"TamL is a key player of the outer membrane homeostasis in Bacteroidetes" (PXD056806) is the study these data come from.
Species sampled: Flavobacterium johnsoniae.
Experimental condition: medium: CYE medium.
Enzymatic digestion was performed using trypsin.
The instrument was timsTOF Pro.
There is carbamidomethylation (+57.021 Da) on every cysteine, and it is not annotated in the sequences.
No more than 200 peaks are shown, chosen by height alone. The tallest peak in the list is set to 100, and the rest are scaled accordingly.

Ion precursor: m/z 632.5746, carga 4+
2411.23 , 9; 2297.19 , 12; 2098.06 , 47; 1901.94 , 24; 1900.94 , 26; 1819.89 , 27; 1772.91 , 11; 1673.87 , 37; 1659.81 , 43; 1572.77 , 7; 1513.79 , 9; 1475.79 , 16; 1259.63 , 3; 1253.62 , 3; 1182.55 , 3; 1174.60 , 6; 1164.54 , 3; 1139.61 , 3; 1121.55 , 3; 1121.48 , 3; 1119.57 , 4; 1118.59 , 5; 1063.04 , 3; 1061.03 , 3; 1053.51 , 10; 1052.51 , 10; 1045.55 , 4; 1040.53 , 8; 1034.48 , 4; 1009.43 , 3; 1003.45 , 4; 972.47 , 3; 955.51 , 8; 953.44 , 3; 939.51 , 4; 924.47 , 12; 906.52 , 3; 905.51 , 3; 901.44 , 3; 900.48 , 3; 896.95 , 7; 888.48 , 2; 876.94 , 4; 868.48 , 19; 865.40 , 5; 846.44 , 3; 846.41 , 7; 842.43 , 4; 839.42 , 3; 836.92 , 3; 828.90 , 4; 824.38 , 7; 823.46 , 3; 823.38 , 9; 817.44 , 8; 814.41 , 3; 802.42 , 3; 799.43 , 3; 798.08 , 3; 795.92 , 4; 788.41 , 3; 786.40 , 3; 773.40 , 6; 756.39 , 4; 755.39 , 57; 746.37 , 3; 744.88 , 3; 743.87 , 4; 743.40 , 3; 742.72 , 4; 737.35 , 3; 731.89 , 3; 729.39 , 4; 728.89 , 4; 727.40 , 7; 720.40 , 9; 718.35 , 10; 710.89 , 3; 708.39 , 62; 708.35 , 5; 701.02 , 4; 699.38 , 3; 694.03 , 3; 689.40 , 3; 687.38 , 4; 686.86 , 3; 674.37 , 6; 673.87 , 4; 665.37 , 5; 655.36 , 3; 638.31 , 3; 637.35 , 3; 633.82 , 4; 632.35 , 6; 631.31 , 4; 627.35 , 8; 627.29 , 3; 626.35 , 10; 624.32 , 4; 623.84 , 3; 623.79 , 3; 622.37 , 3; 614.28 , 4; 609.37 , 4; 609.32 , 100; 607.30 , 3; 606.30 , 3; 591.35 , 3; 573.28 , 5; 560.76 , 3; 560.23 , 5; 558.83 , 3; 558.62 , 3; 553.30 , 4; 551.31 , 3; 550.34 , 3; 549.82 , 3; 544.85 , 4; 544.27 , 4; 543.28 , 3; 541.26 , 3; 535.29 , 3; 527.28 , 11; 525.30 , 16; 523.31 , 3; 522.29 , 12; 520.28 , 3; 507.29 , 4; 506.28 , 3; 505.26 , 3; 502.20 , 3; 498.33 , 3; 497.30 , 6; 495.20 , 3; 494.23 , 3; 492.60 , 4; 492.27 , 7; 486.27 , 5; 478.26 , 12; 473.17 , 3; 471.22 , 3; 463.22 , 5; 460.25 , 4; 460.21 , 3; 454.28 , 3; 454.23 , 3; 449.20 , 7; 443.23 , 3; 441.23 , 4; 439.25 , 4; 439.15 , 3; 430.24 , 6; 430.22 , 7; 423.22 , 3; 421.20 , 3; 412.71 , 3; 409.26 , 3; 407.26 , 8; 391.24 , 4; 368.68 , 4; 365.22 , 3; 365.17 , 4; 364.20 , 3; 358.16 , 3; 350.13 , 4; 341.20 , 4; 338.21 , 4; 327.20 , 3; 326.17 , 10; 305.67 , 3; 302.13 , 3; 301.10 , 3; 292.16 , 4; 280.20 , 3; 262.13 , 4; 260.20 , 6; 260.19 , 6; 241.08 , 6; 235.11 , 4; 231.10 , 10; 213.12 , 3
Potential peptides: {"TEAKPVEISYKVEESEVSDFLK": 0.99}
Modified residues: none
Formula: C113H179N25O40
Calculated monoisotopic mass: 2526.2741 Da
Protein: Peptidase family M28 (SAMN05444388_103440, A0A1M5LFZ9)
Position in protein: 29-50
What each peak is:
b2: 231.10
y2: 260.20
b3: 302.13
int PVE: 326.17
int VEE: 358.16
int YKV: 391.24
y3: 407.26
b4: 430.22
int VSDF: 449.20
int SDFL: 463.22
b9^2: 478.26
b13^3: 492.27
b13^3 iso1: 492.60
y4-NH3: 505.26
int YKVE: 520.28
y4: 522.29
b5: 527.28
b16^3: 607.30
y5: 609.32
b11^2: 623.84
b6: 626.35
y6: 708.39
a7: 727.40
b13-H2O^2: 728.89
b13-H2O^2 iso1: 729.39
y19^3: 742.72
b7: 755.39
b14^2: 802.42
b15-H2O^2: 836.92
b8: 868.48
b16-H2O^2: 901.44
y8: 924.47
b9: 955.51
y18-H2O^2: 1040.53
b19-NH3^2: 1052.51
b10: 1118.59
y10-H2O: 1164.54
y10: 1182.55
y13: 1572.77
y14: 1659.81
y15: 1772.91
b16: 1819.89
b17-H2O: 1900.94
b17-H2O iso1: 1901.94
y18: 2098.06
y20: 2297.19